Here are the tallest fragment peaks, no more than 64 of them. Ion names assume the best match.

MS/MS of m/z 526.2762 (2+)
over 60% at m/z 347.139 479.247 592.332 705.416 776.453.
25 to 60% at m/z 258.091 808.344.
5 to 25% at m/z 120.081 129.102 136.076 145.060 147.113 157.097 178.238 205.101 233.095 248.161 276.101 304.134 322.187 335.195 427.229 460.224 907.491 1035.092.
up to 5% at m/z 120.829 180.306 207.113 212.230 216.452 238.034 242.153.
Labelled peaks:
* 129.102 = y1-18
* 145.060 = b1
* 147.113 = y1
* 248.161 = y2
* 258.091 = b2-18
* 276.101 = b2
* 335.195 = y3
* 347.139 = b3
* 460.224 = b4
* 479.247 = y5
* 592.332 = y6
* 705.416 = y7
* 776.453 = y8
* 907.491 = y9
Candidate: [Carbamyl]-TMALIGSSTK
Reliability: 90%
Mods: carbamylation on the N-terminus
Chemical formula: C43H78N12O16S
Mass error: -0.1 ppm
Intensity explained: 81%
Backbone bonds with an ion: 8 of 9
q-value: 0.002
Observed mass: 1050.538 Da
Residues whose order the peaks leave open: G6-S7

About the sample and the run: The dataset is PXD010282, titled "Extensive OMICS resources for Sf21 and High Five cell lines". Organisms in this study: Spodoptera frugiperda and Trichoplusia ni. Sample conditions: strain: High Five; material: cells; extract: tryptic peptides, high pH reversed-phase prefractionated; method: MaxQuant Andromeda peak list, HCD FTMS. The protein sample was treated with trypsin for digestion. These are deconvoluted peaks, so an ion of higher charge, the precursor included, can appear at its 1+ m/z.